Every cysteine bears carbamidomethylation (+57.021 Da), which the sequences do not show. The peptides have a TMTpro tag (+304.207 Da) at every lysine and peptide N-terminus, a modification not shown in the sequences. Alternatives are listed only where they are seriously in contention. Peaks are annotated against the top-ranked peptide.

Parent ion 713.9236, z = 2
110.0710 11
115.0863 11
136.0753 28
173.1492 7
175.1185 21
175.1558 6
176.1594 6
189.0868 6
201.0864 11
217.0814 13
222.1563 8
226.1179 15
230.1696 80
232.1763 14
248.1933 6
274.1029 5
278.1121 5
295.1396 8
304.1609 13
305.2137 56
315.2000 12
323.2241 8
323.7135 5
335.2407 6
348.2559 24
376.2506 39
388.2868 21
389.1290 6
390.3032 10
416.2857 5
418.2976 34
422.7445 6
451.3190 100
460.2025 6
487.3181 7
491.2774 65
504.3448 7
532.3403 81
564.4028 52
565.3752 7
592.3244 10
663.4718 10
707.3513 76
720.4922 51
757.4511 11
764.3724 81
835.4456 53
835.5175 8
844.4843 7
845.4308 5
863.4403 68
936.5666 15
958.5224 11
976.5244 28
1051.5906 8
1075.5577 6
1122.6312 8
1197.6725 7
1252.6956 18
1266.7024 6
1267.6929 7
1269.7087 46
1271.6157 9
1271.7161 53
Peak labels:
- y1, 451.32
- y2, 564.40
- y3, 663.47
- y4, 720.49
- y5, 835.52
- y6, 936.57
- y7, 1051.59
- b1, 376.25
- b2, 491.28
- b3, 592.32
- b4, 707.35
- b5, 764.37
- b6, 863.44
- b7, 976.52
- b6-H2O, 845.43
- b7-H2O, 958.52
- a1, 348.26
- a6, 835.45
- internal DT-CO, 189.09
- internal DT, 217.08
- internal TN[Deamidated]G, 274.10
- internal DTN[Deamidated]G, 389.13
- intact tag, 305.21
Possible identities:
  ADTN[Deamidated]GVIK - 0.99
Mass error: +0.1 ppm | Bonds covered: 7 of 7 | Source protein: ATP-dependent RNA helicase DDX19A (Ddx19a, Q61655) | Position in protein: 32-39 | Residues the ladder does not order: none

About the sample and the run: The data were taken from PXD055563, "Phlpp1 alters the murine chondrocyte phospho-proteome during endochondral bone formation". The sample is from Mus musculus. Experimental condition: material: chondrocytes; extract: total protein (unenriched); fraction: 10. The digestion used trypsin. The experiment used Orbitrap Fusion Lumos as its mass spectrometer.